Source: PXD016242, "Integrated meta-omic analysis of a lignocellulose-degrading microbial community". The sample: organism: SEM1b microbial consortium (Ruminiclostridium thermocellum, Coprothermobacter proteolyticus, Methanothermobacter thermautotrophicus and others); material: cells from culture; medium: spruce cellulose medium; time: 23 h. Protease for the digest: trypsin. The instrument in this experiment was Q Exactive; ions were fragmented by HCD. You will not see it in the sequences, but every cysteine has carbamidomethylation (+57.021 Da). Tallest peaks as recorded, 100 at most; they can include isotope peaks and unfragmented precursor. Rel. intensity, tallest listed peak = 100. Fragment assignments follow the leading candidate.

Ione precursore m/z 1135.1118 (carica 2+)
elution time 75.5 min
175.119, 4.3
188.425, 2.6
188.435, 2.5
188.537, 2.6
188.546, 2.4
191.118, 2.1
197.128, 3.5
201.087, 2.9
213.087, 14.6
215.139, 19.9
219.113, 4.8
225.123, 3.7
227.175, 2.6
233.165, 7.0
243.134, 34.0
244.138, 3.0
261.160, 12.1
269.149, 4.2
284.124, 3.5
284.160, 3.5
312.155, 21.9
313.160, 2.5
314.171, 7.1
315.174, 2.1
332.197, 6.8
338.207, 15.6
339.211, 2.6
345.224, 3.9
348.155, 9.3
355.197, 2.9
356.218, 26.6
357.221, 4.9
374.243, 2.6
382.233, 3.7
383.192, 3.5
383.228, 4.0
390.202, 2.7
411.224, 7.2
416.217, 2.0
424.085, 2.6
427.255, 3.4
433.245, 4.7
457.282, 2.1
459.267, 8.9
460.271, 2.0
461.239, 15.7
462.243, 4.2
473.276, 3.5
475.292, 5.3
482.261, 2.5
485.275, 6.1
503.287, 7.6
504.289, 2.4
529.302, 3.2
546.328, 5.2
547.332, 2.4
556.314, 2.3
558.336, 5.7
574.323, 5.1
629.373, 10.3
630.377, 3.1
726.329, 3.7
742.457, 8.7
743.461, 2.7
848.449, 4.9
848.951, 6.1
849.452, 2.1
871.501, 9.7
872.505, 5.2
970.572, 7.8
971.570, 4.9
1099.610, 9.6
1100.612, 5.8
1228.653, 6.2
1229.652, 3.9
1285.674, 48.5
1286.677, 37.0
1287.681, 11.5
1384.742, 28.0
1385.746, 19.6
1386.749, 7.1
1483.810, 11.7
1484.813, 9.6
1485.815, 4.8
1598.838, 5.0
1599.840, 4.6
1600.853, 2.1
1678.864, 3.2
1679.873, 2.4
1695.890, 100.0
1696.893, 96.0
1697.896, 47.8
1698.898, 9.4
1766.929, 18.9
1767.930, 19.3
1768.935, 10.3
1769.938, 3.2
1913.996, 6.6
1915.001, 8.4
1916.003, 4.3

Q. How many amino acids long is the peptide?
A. 21 residues.

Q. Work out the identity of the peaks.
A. 1695.890 -> y16 | 1696.893 -> y16+i | 1285.674 -> y12 | 1697.896 -> y16+2i | 1286.677 -> y12+i | 243.134 -> b2 | 1384.742 -> y13 | 356.218 -> b3 | 312.155 -> internal PDV | 215.139 -> a2 | 1385.746 -> y13+i | 1767.930 -> y17+i | 1766.929 -> y17 | 338.207 -> b3-H2O | 213.087 -> internal PD | 261.160 -> internal LF | 1483.810 -> y14 | 1287.681 -> y12+2i | 629.373 -> y6 | 1768.935 -> y17+2i | 871.501 -> y8 | 1484.813 -> y14+i | 1099.610 -> y10 | 1698.898 -> y16+3i | 459.267 -> y4 | 742.457 -> y7 | 1915.001 -> y18+i | 970.572 -> y9 | 503.287 -> b4 | 411.224 -> internal PDVV | 1386.749 -> y13+2i | 314.171 -> internal DVV | 233.165 -> internal LF-CO | 332.197 -> internal LFA | 1913.996 -> y18 | 1228.653 -> y11 | 848.951 -> y16(2+)+i | 485.275 -> b4-H2O | 1100.612 -> y10+i | 558.336 -> y5 | 475.292 -> a4 | 872.505 -> y8+i | 546.328 -> a5 | 574.323 -> b5 | 1598.838 -> y15 | 848.449 -> y16(2+) | 357.221 -> b3+i | 971.570 -> y9+i | 219.113 -> internal FA | 1485.815 -> y14+2i | 1599.840 -> y15+i | 1916.003 -> y18+2i | 175.119 -> y1 | 345.224 -> y3 | 1229.652 -> y11+i | 225.123 -> b2-H2O | 284.124 -> internal APD | 383.192 -> internal APDV | 1678.864 -> y16-NH3 | 1769.938 -> y17+3i | 630.377 -> y6+i | 244.138 -> b2+i | 743.461 -> y7+i | 227.175 -> internal IL | 374.243 -> internal ILF | 339.211 -> b3-H2O+i | 313.160 -> internal PDV+i | 547.332 -> a5+i | 1679.873 -> y16-NH3+i | 504.289 -> b4+i | 556.314 -> b5-H2O | 849.452 -> y16(2+)+2i | 191.118 -> internal FA-CO | 1600.853 -> y15+2i | 315.174 -> internal DVV+i | 460.271 -> y4+i

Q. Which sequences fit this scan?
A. EILFAPDVVGEEVELAVNGLR
Probability correct: 0.99
Next best: none found

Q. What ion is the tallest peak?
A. The ion at m/z 1695.890 is y16, corresponding to the last 16 residues (PDVVGEEVELAVNGLR), charge 1+.

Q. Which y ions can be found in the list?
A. y1, y3, y4, y5, y6, y7, y8, y9, y10, y11, y12, y13, y14, y15, y16, y17 and y18.